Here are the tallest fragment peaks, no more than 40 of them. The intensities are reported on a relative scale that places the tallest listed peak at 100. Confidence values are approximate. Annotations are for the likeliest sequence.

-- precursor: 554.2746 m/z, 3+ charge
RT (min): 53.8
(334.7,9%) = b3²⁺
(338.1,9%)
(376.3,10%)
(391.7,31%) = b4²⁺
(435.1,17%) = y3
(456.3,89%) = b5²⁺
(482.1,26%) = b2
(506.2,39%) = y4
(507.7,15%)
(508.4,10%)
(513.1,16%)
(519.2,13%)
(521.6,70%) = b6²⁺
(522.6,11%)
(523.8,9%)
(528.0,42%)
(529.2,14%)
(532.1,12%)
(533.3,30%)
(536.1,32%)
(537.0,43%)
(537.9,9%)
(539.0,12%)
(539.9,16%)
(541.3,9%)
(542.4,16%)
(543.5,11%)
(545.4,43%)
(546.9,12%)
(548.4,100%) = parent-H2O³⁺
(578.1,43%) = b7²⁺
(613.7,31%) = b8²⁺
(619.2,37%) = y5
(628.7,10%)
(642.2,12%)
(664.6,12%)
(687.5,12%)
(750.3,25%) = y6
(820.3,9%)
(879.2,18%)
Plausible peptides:
- (tmt)-DHWNEMLAYPR, 99%
Modifications: a TMT 6/10/11-plex tag on the N-terminus
Calculated mass: 1659.8031 Da
Error: -0.6 ppm
Intensity explained: 53%
Backbone bonds with an ion: 7 of 10
Measured neutral mass: 1659.802 Da
Stretches of unproven order: D1-H2, Y9-R11

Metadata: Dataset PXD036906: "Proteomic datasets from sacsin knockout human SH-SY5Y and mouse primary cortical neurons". Sample species: Mus musculus. Proteolysis was carried out with trypsin. Peptides were fragmented with CID. Fragment masses are of low resolution, good to about 0.5 m/z.